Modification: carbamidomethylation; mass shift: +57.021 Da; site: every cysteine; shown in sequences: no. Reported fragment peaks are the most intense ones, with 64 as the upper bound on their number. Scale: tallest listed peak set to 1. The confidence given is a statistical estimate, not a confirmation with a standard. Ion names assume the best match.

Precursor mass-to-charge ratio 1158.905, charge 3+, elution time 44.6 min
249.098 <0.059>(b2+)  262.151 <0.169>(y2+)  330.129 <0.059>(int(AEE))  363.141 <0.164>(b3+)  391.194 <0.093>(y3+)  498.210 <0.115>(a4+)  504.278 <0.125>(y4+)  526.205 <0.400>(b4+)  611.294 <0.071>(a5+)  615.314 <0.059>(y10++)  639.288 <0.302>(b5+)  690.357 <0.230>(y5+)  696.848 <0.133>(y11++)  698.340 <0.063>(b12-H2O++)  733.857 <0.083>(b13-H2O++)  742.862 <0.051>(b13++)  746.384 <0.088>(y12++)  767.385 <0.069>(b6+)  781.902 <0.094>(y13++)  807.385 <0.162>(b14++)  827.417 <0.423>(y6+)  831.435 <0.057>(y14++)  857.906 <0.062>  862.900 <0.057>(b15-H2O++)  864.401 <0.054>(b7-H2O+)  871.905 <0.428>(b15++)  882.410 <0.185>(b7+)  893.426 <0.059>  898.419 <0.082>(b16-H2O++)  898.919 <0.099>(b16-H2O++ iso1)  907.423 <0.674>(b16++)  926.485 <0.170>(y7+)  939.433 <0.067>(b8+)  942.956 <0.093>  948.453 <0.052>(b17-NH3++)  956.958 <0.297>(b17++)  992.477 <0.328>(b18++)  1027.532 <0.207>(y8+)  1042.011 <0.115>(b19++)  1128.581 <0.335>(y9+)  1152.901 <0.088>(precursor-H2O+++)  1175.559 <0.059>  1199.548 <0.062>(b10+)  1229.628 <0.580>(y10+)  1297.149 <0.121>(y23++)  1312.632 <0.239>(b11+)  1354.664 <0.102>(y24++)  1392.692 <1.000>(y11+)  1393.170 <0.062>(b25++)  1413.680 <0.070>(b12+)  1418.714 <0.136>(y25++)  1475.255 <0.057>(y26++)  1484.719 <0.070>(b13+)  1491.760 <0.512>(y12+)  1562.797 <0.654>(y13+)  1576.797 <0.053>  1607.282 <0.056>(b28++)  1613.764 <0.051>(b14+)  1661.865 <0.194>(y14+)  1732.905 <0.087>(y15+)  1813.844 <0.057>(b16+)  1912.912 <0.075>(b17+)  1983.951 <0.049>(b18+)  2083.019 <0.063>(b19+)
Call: (-17.03)-QHNYLKDGPYITAEEAVAVYTTTVHWLESR - 99%
Formula: C158H232N40O49 | Monoisotopic mass: 3473.6892 Da | Matched intensity: 97% | Species: Homo sapiens | Neutral mass: 3473.693 Da | Order not fixed by the main ion series: Q1-H2, P9-Y10, S29-R30

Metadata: This sample is of Homo sapiens origin. The enzyme used for digestion was trypsin. The data were collected using HCD fragmentation.